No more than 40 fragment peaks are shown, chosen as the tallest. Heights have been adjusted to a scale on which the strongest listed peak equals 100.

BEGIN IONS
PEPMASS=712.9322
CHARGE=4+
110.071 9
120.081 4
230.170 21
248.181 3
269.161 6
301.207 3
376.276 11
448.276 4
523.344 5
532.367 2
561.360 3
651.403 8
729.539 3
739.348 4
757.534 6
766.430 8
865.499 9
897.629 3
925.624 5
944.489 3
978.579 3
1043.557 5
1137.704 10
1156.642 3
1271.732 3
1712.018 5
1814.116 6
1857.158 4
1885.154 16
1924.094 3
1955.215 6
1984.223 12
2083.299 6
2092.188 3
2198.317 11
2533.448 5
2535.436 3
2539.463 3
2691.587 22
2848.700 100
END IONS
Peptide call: [+229.1629]-IGK[+229.1629]PAPDFK[+229.1629]ATAVVDGAFK[+229.1629], probability 99%
Modified residues: a TMT 6/10/11-plex tag on the N-terminus, a TMT 6/10/11-plex tag on K3, a TMT 6/10/11-plex tag on K9 and a TMT 6/10/11-plex tag on K19; Formula: C122[13C]16H222N26[15N]4O33; Monoisotopic mass: 2847.7034 Da; Error: -1.3 ppm; Explained intensity: 75%; Source protein: Peroxiredoxin-2 (PRDX2, P32119); Protein positions: 8-26; Measured neutral mass: 2847.700 Da; Order not fixed by the main ion series: I1-K3, P4-A5, P6-D7, F8-T11, G16-A17
Annotation: 2848.700: precursor, 230.170: tag ion, 1885.154: b(12), 1984.223: b(13), 2198.317: b(15), 376.276: y(1), 1137.704: b(7), 865.499: y(6), 651.403: y(4), 766.430: y(5), 1814.116: b(11), 2083.299: b(14), 757.534: b(3), 925.624: b(5), 1712.018: y(12), 523.344: y(2), 120.081: immonium F, 1857.158: a(12), 2092.188: y(16), 729.539: a(3), 1924.094: y(14), 897.629: a(5)

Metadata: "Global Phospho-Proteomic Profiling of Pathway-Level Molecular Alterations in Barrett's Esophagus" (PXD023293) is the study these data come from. Sample source (organism): Homo sapiens. Biopsies lysed in 8 M urea, homogenized, reduced/alkylated, trypsin digested, TMT-11plex labelled and pooled; offline reverse-phase fractionation (discovery cohort); TiO2 phosphopeptide enrichment; Easy nLC 1200 nanoflow LC on Q Exactive HF-X, HCD; MaxQuant search. Recorded for this sample: material: esophageal biopsy; multiplexed: Barrett's esophagus, paired adjacent normal and non-Barrett's control biopsies. Proteolysis was carried out with trypsin. Instrument = Q Exactive HF-X. The peak lists were processed by MaxQuant, which moves fragments of known charge to their 1+ m/z.